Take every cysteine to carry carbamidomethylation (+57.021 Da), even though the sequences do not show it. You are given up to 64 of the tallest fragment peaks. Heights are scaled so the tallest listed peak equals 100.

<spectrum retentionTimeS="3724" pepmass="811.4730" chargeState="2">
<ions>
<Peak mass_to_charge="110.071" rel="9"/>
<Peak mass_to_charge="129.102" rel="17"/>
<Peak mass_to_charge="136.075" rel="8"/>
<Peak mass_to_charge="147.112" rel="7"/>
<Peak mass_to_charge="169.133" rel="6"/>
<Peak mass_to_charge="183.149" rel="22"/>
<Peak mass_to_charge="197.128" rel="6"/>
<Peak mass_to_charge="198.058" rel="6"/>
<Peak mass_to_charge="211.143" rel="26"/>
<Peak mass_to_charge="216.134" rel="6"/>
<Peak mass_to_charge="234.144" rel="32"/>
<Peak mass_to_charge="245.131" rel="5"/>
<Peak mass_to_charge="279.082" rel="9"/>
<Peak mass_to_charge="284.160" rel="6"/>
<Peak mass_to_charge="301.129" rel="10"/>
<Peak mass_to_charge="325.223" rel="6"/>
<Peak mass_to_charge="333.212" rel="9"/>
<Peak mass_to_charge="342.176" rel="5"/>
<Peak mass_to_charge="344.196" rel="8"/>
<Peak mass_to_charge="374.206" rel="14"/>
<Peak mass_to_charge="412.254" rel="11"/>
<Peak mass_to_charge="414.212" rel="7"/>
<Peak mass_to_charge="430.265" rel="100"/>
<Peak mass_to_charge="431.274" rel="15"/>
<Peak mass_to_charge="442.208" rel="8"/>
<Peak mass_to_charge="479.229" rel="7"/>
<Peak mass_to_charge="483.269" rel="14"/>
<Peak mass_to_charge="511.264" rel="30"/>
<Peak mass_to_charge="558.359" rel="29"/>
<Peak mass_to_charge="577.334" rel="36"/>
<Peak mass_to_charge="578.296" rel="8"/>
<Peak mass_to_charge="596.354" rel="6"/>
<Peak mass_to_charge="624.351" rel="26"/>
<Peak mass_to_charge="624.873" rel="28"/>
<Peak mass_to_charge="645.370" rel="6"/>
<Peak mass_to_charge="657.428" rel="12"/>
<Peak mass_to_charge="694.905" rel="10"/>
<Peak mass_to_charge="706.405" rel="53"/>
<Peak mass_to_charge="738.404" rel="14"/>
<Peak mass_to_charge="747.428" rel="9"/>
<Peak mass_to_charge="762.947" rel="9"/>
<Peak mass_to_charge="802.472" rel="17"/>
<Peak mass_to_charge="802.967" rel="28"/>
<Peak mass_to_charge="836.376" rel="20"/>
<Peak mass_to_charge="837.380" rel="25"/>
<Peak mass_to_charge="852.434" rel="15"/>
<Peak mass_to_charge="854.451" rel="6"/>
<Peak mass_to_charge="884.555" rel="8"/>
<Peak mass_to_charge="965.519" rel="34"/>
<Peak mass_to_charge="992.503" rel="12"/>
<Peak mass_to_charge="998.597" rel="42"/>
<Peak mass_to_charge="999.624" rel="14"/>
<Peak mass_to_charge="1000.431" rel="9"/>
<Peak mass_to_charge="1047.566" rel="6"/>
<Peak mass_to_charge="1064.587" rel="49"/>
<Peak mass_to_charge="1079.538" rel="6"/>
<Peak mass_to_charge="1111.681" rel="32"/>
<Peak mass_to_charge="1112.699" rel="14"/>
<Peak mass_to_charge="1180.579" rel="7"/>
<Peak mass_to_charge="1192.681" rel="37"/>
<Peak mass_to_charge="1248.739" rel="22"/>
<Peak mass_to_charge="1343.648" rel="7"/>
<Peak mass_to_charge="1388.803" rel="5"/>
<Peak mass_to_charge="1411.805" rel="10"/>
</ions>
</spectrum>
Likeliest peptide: PIYHINNIVKPVSK (prob. 99%)
Mods: none; Chemical formula: C76H124N20O19; Mass error: -2.3 ppm; Bond coverage: 13 of 13; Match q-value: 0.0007; Protein: Phosphoenolpyruvate carboxykinase (ATP) (pckA, A0A6N2V4I3); Taxon: Bacteroides intestinalis; Measured neutral mass: 1620.931 Da; Specificity: one end was not made by the enzyme
Assignments: 110.071 is Imm-H, 129.102 is y1-18, 136.075 is Imm-Y, 147.112 is y1, 169.133 is PV-28 internal, 183.149 is a2, 197.128 is PV internal, 211.143 is b2, 216.134 is y2-18, 234.144 is y2, 284.160 is PVS internal, 301.129 is YH internal, 325.223 is VKP internal, 333.212 is y3, 342.176 is INN internal, 374.206 is b3, 412.254 is y4-18, 414.212 is IYH internal, 430.265 is y4, 483.269 is a4, 511.264 is b4, 558.359 is y5, 596.354 is a5, 624.351 is b5, 624.873 is y11(2+), 645.370 is b11(2+), 657.428 is y6, 694.905 is b12(2+), 706.405 is y12(2+), 762.947 is y13(2+), 802.472 is precursor-18(2+), 802.967 is precursor-17(2+), 852.434 is b7, 884.555 is y8, 965.519 is b8, 998.597 is y9, 1047.566 is b9-17, 1064.587 is b9, 1111.681 is y10, 1192.681 is b10, 1248.739 is y11, 1388.803 is b12, 1411.805 is y12

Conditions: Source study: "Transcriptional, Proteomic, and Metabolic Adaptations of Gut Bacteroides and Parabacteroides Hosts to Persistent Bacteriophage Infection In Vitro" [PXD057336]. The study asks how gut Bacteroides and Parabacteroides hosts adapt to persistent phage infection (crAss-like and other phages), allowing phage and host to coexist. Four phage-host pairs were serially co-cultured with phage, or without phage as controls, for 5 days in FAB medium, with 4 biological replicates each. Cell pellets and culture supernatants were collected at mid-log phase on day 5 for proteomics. Digestion of the proteins employed trypsin. Note that the data were acquired on Orbitrap Exploris 480 with HCD fragmentation.